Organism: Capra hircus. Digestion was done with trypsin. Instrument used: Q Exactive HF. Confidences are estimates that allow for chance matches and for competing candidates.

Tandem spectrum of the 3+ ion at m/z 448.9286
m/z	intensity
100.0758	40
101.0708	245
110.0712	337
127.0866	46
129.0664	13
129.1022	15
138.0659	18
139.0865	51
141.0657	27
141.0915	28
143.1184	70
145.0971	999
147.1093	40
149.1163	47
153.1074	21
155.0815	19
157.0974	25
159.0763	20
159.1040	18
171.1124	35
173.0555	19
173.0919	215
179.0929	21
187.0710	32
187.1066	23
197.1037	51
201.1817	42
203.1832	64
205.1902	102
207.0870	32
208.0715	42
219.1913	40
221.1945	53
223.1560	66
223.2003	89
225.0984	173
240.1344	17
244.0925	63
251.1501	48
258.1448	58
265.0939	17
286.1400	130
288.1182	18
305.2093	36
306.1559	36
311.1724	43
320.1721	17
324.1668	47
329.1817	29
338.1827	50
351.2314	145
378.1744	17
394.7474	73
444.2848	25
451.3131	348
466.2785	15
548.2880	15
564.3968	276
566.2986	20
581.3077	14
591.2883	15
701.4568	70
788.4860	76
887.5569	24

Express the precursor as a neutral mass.
1343.764 Da, the result of (m/z minus 1.00728) times 3.

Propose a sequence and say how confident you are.
1. TADGIVSHLK(itraq8) [0.99]

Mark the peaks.
a2 145.0971
y1 451.3131
immonium H 110.0712
y2 564.3968
b2 173.0919
int. SH 225.0984
y3 2+ 351.2314
int. DGI 286.1400
y4 788.4860
y4 2+ 394.7474
y3 701.4568
int. GI-CO 143.1184
int. HL-CO 223.1560
int. ADG 244.0925
int. SH-CO 197.1037
int. SHL 338.1827
int. HL 251.1501
int. VSH 324.1668
int. VSH-H2O 306.1559
intact tag 305.2093
int. GI 171.1124
int. SH-H2O 207.0870
int. AD 187.0710
y5 2+ 444.2848
y5 887.5569
int. VS 187.1066
int. AD-CO 159.0763
b2-H2O 155.0815
int. DG 173.0555
b3 288.1182
int. SHL-H2O 320.1721

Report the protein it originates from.
Protein disulfide-isomerase (Pdia3, D3K382), residues 120 to 129.

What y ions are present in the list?
y1, y2, y3, y4 and y5.

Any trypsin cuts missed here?
Count: 0.

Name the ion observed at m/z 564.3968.
What appears at m/z 564.3968 is y2, namely the last 2 residues (LK), charge 1+.